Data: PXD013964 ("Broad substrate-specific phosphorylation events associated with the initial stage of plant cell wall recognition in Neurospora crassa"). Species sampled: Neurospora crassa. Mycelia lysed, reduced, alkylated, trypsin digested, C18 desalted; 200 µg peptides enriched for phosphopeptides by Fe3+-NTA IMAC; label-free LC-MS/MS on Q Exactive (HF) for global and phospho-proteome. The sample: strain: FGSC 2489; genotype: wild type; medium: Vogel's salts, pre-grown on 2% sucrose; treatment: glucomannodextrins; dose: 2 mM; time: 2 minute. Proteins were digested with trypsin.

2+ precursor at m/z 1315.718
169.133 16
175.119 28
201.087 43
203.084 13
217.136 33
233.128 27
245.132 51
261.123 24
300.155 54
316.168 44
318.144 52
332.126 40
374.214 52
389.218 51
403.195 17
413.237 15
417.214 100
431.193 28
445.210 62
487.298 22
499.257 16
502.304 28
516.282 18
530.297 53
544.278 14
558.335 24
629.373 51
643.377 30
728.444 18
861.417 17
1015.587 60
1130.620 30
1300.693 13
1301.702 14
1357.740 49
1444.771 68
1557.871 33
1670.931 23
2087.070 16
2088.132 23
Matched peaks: 175.12 is y1 +R, 374.21 is y3 +AQ, 487.30 is y4 +I, 558.34 is y5 +A, 629.37 is y6 +A, 728.44 is y7 +V, 1015.59 is y10 +SSL, 1130.62 is y11 +D, 1357.74 is y14 +GGL, 1444.77 is y15 +S, 1557.87 is y16 +L, 1670.93 is y17 +L, 245.13 is b2 +LM, 316.17 is b3 +A, 445.21 is b4 +E, 544.28 is b5 +V, 861.42 is b8 +PYG, 217.14 is a2, 417.21 is a4, 516.28 is a5, 201.09 is internal AE, 203.08 is internal MA, 233.13 is internal PY-CO, 261.12 is internal PY, 300.16 is internal AEV, 318.14 is internal PYG, 332.13 is internal MAE, 431.19 is internal MAEV, 530.30 is internal PYGVL, 643.38 is internal PYGVLL
Match: LMAEVPYGVLLSGGLDSSLVAAIAQR
Assignment confidence: firm, 99%
Modifications: none
Formula: C117H196N30O36S
Theoretical neutral mass: 2629.4149 Da
Intensity explained: 85%
Bond coverage: 17 of 25
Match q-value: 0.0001
Protein match: asparagine synthase (glutamine-hydrolyzing) (NCU04303, Q1K728)
Taxon: Neurospora crassa
Order not fixed by the main ion series: L1-M2, P6-G8, G13-L15, S17-L19, A24-Q25